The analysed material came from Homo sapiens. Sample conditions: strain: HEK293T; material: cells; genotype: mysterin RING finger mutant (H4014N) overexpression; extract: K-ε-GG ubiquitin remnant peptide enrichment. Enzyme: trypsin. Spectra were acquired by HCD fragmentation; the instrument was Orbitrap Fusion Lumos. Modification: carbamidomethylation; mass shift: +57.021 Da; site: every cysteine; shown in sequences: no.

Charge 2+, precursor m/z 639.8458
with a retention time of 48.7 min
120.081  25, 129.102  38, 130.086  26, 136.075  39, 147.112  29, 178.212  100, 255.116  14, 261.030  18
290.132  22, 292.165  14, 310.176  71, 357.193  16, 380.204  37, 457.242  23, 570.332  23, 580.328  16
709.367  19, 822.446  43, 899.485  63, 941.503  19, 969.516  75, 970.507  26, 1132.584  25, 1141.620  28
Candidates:
* HK(gg)SIELFYK - 0.99
Elemental formula: C60H91N15O16
Monoisotopic mass: 1277.6768 Da
Organism: Homo sapiens
Measured neutral mass: 1277.677 Da
Stretches of unproven order: S3-I4
Fragment matches: b7 (969.516), y2 (310.176), y7 (899.485), b6 (822.446), imm Y (136.075), y1-18 (129.102), b2 (380.204), y1 (147.112), y8 (1141.620), y1-17 (130.086), imm F (120.081), b8 (1132.584), y3 (457.242), y4 (570.332), b5 (709.367), b4 (580.328), y2-18 (292.165)